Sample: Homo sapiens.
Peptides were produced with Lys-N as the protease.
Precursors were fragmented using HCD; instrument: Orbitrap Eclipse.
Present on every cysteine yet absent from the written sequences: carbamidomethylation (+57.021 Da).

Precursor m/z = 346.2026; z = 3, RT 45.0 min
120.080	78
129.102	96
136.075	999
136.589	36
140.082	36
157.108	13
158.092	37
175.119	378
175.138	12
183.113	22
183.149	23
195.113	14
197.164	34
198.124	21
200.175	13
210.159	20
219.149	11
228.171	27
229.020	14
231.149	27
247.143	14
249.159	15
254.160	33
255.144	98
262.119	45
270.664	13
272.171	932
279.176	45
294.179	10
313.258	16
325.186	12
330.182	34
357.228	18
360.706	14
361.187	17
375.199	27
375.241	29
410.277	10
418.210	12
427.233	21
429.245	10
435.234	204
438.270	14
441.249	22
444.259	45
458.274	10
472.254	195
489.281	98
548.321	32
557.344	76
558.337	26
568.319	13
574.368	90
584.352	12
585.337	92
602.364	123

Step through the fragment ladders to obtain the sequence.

Neutral mass 1035.586 Da (precursor m/z 346.2026, 3+).

y series, C-terminal residue first, counted from water plus a proton (19.018):
y1 175.119: +156.101 = R
y2 272.171: +97.052 = P
y3 435.234: +163.063 = Y
y4 548.321: +113.087 = L/I
From the end of the y ladder to the whole peptide (MH+): 488.27 = a gap of unknown composition

For the b series, read from the N-terminus and start from a proton (1.007):
b2 228.171: +227.164 = a gap (could be K + V, in either order)
b3 375.241: +147.070 = F
b4 489.281: +114.040 = N
b5 602.364: +113.083 = L/I
Difference between MH+ less water and the last b ion: 416.22 = a gap of unknown composition

From these steps alone: [gap 227.164]FNLYPR. I and L are not distinguished.

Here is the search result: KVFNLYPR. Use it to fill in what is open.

227.164 Da is KV, whose residues add up to 227.163.
Its calculated mass is 1035.587 Da, and the precursor gives 1035.586.

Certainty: 99%
Interpreted peaks: 136.075 = immonium Y, 272.171 = y2, 175.119 = y1, 435.234 = y3, 472.254 = b4-NH3, 602.364 = b5, 255.144 = y2-NH3, 489.281 = b4, 585.337 = b5-NH3, 574.368 = a5, 120.080 = immonium F, 262.119 = int(FN), 158.092 = y1-NH3, 136.589 = y2++, 254.160 = y2-H2O, 548.321 = y4, 375.241 = b3, 228.171 = b2, 375.199 = int(FNL), 210.159 = b2-H2O, 357.228 = b3-H2O, 361.187 = int(VFN), 247.143 = int(VF), 157.108 = y1-H2O, 200.175 = a2, 584.352 = b5-H2O, 418.210 = y3-NH3, 219.149 = int(VF-CO)